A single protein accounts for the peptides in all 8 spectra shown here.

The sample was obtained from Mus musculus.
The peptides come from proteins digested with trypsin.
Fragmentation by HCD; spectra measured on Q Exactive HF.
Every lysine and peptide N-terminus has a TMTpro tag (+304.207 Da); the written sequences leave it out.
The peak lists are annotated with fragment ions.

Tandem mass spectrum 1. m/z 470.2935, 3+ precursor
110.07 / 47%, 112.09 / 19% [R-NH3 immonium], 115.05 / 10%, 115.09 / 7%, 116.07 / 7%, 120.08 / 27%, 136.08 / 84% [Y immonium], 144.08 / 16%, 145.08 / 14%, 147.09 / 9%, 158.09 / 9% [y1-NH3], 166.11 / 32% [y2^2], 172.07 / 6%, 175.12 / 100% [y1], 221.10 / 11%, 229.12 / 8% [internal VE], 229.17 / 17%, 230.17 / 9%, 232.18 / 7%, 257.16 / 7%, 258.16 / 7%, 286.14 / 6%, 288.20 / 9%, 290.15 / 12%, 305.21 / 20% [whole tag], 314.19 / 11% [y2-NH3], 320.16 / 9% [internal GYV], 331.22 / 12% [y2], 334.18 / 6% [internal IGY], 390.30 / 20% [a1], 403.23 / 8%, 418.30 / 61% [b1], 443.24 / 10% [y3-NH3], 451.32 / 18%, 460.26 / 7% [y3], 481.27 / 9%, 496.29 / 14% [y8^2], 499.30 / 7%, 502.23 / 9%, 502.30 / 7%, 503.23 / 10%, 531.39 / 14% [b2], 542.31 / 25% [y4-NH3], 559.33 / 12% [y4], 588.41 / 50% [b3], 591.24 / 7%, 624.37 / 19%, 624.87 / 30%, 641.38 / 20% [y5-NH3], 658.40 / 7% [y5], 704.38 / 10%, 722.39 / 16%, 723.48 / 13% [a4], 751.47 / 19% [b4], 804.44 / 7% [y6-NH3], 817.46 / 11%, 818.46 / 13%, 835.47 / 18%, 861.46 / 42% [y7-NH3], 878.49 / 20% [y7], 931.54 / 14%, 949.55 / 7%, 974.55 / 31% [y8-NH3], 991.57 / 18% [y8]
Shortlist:
1) IIGYVVERR | 99%

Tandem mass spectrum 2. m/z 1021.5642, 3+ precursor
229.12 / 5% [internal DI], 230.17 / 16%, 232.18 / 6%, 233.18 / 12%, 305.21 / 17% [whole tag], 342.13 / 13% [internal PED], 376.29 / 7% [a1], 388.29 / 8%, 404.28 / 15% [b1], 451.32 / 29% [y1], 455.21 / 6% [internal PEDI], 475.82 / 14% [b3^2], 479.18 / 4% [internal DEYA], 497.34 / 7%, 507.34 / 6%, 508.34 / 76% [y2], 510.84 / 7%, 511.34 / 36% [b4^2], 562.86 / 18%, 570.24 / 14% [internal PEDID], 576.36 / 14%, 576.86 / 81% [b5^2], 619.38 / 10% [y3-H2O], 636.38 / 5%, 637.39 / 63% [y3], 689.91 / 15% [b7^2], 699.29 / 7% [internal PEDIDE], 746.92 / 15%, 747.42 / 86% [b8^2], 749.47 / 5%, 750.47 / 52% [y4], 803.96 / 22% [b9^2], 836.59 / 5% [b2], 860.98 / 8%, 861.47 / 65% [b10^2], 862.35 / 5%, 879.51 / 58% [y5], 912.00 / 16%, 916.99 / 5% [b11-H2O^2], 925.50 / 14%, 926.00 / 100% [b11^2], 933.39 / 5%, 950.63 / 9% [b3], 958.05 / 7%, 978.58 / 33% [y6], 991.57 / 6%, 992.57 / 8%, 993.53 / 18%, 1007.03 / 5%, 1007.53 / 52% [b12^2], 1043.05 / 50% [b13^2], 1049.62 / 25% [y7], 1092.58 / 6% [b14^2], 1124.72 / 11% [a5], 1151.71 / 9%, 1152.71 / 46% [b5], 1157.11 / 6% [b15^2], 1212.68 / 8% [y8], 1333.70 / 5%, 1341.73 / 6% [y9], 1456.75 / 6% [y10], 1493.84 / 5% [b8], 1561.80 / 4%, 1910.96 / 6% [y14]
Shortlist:
1) VKNAMPEDIDEYAVEIEGK | 99%

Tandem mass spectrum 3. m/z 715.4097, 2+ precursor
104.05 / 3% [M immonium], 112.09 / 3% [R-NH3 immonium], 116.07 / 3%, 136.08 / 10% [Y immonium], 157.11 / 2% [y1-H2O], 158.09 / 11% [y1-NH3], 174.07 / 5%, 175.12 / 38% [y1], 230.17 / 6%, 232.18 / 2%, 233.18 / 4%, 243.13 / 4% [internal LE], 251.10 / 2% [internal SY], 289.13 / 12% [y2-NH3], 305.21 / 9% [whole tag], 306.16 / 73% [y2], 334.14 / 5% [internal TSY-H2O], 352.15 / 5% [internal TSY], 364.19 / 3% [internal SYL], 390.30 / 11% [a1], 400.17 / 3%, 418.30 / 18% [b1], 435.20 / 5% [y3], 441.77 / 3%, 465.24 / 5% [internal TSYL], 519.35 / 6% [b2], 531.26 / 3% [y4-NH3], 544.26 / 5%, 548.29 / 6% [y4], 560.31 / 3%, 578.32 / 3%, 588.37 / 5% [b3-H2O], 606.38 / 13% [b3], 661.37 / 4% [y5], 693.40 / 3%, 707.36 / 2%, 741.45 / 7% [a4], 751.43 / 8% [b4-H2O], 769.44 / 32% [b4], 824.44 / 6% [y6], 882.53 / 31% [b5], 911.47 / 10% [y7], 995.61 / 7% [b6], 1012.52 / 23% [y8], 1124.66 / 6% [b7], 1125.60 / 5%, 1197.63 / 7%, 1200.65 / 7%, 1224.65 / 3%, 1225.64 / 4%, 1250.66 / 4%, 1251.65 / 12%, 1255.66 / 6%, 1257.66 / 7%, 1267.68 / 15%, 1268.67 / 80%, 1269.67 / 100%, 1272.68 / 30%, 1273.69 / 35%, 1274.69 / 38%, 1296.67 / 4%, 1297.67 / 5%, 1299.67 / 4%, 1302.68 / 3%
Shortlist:
1) ITSYLLEMR | 99%

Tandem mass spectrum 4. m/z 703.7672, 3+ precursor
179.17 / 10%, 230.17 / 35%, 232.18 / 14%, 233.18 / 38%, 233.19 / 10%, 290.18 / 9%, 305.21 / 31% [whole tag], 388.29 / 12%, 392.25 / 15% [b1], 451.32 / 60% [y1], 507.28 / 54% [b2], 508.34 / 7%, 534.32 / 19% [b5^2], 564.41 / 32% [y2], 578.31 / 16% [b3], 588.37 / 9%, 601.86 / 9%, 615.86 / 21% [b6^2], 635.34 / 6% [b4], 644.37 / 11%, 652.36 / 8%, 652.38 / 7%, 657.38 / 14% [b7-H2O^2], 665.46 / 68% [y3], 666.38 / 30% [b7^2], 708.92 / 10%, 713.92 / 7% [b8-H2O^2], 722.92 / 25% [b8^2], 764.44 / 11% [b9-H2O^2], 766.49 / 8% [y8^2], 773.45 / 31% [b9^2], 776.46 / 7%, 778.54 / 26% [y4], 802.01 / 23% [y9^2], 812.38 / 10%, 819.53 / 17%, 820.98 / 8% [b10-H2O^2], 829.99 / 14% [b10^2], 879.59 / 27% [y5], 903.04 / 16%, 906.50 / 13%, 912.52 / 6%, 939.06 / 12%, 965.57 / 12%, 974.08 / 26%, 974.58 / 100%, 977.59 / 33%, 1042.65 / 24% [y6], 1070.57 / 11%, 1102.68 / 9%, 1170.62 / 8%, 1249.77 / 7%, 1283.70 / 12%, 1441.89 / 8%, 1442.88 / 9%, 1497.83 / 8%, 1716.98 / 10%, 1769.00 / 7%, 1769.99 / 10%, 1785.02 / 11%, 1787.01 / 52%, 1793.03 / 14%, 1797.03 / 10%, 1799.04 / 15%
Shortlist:
1) SDAGKYTITLK | 99%

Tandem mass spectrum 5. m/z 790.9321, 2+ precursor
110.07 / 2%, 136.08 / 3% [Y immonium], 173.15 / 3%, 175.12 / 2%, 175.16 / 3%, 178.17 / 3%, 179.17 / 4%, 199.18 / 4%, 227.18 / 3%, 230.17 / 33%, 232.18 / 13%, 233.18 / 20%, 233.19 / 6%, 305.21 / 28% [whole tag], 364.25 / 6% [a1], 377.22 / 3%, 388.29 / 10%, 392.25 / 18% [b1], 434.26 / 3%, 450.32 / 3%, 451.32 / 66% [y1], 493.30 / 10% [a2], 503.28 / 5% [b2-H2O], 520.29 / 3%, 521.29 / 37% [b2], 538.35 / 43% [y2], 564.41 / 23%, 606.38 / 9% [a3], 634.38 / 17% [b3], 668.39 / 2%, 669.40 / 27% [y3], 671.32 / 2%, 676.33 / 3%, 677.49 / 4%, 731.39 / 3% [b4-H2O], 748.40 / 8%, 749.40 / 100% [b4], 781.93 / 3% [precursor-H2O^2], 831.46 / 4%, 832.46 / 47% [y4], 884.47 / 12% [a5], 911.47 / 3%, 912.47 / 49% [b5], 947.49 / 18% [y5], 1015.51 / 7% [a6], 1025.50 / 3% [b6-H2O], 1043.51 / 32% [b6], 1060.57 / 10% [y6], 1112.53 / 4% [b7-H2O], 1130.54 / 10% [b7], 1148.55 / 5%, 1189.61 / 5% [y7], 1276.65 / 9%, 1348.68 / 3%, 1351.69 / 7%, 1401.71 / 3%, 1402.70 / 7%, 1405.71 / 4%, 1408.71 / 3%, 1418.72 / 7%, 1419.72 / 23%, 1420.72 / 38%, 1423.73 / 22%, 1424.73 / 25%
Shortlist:
1) SELDYMSK | 99%

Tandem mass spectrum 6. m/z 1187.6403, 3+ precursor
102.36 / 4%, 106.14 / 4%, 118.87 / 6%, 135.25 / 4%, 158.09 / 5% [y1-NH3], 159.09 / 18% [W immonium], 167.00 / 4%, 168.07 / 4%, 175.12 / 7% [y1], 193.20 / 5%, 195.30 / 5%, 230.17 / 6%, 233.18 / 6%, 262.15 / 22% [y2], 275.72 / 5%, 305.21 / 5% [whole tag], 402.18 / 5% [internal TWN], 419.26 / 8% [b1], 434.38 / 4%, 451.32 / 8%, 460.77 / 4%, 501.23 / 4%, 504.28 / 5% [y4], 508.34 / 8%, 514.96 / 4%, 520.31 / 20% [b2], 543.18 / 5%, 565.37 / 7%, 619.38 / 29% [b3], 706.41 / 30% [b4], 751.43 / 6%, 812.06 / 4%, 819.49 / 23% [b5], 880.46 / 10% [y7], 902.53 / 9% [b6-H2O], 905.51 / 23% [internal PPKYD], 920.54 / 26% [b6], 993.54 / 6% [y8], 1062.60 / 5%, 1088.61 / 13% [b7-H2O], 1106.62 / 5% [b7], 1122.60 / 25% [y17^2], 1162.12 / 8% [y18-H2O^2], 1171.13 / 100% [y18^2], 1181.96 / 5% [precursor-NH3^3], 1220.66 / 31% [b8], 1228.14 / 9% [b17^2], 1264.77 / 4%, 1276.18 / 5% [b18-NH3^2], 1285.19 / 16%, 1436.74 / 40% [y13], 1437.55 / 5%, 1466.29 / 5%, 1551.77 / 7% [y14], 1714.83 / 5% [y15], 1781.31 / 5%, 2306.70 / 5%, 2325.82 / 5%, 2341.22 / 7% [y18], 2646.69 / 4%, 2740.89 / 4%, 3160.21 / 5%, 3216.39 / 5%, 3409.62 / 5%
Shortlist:
1) NTVSLTWNPPKYDGGSEIINYVLESR | 99%

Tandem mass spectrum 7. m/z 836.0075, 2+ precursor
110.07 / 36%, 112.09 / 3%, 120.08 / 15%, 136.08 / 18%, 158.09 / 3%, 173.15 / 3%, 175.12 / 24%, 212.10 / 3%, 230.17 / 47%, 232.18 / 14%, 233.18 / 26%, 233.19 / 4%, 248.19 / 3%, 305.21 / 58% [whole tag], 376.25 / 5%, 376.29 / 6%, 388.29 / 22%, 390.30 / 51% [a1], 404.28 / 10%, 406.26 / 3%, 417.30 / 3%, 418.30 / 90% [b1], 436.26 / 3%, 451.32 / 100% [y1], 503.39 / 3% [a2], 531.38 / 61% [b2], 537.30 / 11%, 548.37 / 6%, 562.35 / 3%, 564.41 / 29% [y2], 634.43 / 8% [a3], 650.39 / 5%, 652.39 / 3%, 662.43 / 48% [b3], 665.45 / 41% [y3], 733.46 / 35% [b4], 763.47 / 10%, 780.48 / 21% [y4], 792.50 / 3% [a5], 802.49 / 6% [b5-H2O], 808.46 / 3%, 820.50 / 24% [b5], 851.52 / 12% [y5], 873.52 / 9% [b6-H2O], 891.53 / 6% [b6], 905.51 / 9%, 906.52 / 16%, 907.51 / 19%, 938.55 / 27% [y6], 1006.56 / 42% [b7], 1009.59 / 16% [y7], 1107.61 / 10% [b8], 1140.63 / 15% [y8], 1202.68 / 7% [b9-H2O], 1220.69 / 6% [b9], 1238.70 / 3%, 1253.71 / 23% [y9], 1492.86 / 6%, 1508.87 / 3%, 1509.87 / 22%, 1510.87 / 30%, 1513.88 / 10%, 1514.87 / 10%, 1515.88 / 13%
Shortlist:
1) ILMASADTLK | 99%

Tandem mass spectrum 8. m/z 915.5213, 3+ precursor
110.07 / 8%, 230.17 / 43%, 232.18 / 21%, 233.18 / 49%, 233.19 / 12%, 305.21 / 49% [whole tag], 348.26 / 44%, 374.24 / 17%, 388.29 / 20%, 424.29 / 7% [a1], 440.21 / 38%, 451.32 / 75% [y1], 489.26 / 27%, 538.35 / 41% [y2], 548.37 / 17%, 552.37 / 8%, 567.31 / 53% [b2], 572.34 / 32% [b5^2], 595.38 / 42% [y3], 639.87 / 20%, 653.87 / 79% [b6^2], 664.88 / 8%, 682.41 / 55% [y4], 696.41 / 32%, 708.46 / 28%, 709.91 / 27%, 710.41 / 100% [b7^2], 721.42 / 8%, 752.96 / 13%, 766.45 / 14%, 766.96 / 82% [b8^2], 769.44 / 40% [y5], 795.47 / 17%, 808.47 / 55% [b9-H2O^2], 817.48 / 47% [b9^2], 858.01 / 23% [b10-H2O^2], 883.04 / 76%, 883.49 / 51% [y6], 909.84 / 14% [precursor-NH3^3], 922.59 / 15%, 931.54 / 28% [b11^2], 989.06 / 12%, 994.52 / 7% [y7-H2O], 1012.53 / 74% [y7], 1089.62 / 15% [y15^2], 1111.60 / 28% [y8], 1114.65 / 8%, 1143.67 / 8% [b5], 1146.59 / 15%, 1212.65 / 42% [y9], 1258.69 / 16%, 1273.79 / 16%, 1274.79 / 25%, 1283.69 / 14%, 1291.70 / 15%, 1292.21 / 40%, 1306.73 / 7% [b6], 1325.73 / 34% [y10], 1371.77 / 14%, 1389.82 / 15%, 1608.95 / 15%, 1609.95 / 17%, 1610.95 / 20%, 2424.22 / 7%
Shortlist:
1) FDSGKYILTVENSSGSK | 99%

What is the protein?
Titin (Ttn, A2ASS6).